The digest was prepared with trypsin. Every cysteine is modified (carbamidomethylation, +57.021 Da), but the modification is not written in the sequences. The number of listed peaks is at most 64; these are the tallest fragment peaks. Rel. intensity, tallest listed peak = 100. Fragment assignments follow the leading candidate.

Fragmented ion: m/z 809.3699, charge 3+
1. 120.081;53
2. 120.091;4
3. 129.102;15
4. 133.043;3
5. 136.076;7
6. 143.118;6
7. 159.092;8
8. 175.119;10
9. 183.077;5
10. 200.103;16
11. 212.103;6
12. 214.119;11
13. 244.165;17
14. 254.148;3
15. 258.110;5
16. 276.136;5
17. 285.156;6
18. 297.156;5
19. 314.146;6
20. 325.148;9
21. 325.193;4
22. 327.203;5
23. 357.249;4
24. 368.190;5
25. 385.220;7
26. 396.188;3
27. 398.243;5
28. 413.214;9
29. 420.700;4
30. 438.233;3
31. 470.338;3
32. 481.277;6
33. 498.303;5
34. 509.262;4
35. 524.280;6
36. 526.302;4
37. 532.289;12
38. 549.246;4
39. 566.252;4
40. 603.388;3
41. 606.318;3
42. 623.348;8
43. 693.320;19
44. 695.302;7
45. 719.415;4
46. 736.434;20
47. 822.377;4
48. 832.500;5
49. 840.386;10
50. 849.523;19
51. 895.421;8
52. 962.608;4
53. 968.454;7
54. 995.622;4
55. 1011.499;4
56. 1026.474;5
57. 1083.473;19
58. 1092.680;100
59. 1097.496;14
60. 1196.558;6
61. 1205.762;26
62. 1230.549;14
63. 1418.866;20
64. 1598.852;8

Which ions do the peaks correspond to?
175.119 -> y(1) +R, 566.252 -> y(4) +EFD, 695.302 -> y(5) +E, 895.421 -> y(7) +SI, 1026.474 -> y(8) +M, 1083.473 -> y(9) +G, 1230.549 -> y(10) +F, 693.320 -> b(6), 840.386 -> b(7) +F, 420.700 -> b(7)(2+), 968.454 -> b(8) +Q, 1097.496 -> b(9) +E, 549.246 -> b(9)(2+), 1196.558 -> b(10) +V, 396.188 -> y(6)-17(2+), 822.377 -> b(7)-18, 120.081 -> imm(F)

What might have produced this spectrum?
HLSPEEFQEVFGMSIEEFDR
Confidence: 99%

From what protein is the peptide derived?
Actin-binding LIM protein 2 (ABLIM2, Q6H8Q1), residues 576 to 595.